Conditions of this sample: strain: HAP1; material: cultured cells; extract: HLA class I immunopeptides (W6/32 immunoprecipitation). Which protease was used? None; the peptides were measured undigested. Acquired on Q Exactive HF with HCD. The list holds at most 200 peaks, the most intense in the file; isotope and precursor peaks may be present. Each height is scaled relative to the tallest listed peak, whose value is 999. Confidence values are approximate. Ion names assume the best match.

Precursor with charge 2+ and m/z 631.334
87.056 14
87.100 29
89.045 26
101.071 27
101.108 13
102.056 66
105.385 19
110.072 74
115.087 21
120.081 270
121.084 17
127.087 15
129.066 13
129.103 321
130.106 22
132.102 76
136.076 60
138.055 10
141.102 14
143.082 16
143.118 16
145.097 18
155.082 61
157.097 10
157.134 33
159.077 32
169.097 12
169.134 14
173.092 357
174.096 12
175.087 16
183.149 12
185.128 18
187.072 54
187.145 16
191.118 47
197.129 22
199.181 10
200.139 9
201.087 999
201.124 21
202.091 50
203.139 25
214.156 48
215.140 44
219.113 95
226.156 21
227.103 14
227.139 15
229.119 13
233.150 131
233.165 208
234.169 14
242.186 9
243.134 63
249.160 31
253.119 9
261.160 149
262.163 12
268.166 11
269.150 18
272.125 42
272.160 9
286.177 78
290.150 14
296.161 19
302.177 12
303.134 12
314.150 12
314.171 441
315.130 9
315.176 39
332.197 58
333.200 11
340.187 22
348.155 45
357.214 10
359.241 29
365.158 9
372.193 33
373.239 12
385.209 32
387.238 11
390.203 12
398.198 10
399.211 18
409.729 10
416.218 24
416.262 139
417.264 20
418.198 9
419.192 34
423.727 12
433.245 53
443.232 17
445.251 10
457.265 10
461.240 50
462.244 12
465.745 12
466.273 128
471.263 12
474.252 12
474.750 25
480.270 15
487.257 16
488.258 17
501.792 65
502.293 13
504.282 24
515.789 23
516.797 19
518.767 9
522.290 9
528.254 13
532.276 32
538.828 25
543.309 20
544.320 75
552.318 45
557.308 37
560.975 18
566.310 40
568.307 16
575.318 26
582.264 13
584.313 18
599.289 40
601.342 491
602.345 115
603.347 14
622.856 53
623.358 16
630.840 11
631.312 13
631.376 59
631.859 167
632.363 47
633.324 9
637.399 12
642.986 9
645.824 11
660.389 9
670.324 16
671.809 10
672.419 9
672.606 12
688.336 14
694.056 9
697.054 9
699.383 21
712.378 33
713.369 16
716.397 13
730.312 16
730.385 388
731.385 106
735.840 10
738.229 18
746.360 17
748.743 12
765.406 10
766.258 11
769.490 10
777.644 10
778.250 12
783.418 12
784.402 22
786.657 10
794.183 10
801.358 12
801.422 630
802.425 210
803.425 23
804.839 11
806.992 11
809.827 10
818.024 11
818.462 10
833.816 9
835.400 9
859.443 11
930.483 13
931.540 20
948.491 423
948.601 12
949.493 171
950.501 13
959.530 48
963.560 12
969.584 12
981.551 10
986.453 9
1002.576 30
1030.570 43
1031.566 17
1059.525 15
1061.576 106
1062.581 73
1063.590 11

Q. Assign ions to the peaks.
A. Imm-Q = 101.071 | Imm-E = 102.056 | Imm-F = 120.081 | Imm-F isotope = 121.084 | y1 = 132.102 | a2 = 173.092 | a2 isotope = 174.096 | y2-H2O = 185.128 | int. FA-CO = 191.118 | b2 = 201.087 | b2 isotope = 202.091 | y2 = 203.139 | int. EL-CO = 215.140 | int. FA = 219.113 | int. LF-CO = 233.165 | int. LF-CO isotope = 234.169 | int. EL = 243.134 | int. LF = 261.160 | int. LF isotope = 262.163 | a3 = 286.177 | b3-H2O = 296.161 | b3 = 314.171 | int. EGQ = 315.130 | b3 isotope = 315.176 | int. LFA = 332.197 | int. LFA isotope = 333.200 | int. FAE = 348.155 | y3 = 359.241 | int. ELF-H2O = 372.193 | int. ELF = 390.203 | int. GQGR = 399.211 | y4 = 416.262 | y4 isotope = 417.264 | a4 = 433.245 | b4-H2O = 443.232 | b4 = 461.240 | b4 isotope = 462.244 | y9-H2O++ = 465.745 | y9++ = 474.750 | a5 = 504.282 | y10-H2O++ = 522.290 | b5 = 532.276 | y5 = 544.320 | y6-NH3 = 584.313 | y6 = 601.342 | y6 isotope = 602.345 | y6 2nd isotope = 603.347 | y7-H2O = 712.378 | y7 = 730.385 | y7 isotope = 731.385 | y8-H2O = 783.418 | y8-NH3 = 784.402 | y8 = 801.422 | y8 isotope = 802.425 | y8 2nd isotope = 803.425 | y9-H2O = 930.483 | y9 = 948.491 | y9 isotope = 949.493 | y9 2nd isotope = 950.501 | b10 = 1059.525 | y10 = 1061.576 | y10 isotope = 1062.581 | y10 2nd isotope = 1063.590

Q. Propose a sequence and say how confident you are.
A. AELFAEGQGRAL - 0.99
Looks chimeric with: GEIKRDFIATL, 2+, precursor 631.86. Ions: b2 = 187.072 | y2 = 233.150 | b6 = 699.383 | b8 = 959.530 | y8 = 963.560 | b9 = 1030.570